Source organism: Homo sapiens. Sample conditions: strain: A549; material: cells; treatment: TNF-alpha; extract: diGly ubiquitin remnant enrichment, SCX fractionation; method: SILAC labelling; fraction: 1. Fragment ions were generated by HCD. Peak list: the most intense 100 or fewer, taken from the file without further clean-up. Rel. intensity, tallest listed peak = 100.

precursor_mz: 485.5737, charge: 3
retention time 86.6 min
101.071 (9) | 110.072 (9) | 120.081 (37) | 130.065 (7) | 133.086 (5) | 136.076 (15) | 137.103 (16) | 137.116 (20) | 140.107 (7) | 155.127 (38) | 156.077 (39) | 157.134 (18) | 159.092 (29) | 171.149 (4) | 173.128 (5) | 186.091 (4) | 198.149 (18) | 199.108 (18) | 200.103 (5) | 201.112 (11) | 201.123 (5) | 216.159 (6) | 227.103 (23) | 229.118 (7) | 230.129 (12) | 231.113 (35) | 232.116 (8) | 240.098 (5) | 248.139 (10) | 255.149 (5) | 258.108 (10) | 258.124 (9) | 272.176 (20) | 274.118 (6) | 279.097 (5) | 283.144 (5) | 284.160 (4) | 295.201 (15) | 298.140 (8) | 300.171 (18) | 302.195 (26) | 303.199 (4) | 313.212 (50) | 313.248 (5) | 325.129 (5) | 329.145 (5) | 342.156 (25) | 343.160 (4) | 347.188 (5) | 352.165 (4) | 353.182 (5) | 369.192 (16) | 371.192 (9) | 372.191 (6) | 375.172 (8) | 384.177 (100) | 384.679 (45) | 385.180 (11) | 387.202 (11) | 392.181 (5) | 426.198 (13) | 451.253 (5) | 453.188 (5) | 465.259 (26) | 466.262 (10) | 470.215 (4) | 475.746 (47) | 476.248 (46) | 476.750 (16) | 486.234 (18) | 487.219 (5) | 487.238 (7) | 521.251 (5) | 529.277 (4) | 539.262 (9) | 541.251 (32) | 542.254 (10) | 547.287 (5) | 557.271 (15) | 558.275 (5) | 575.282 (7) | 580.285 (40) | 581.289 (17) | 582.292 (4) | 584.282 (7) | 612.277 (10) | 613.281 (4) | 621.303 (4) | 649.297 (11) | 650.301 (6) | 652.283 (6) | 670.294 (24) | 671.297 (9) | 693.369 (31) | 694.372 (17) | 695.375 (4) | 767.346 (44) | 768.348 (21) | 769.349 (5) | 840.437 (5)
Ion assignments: 156.077 y1, 342.156 y2, 470.215 y3, 541.251 y4, 670.294 y5, 767.346 y6, 384.177 y6 2+, 300.171 b2, 387.202 b3, 575.282 b5, 453.188 y3-NH3, 652.283 y5-H2O, 375.172 y6-H2O 2+, 369.192 b3-H2O, 557.271 b5-H2O, 272.176 a2, 547.287 a5, 298.140 internal PEA, 329.145 internal EAQ, 426.198 internal PEAQ, 612.277 internal PEAQW, 101.071 immonium Q, 110.072 immonium H, 159.092 immonium W, 343.160 y2 iso1, 384.679 y6 2+ iso1, 385.180 y6 2+ iso2, 542.254 y4 iso1, 558.275 b5-H2O iso1, 613.281 internal PEAQW iso1, 671.297 y5 iso1, 768.348 y6 iso1, 769.349 y6 iso2
Putative peptide: WLSTSIPEAQWH - 99%
Modifications: none
Elemental formula: C68H95N17O19
Explained intensity: 40%
Cleavages seen: 9 of 11
From protein: Fatty acid synthase (FASN, P49327)
Location: 712-723
Neutral mass: 1453.699 Da
Order not fixed by the main ion series: W1-L2, T4-S5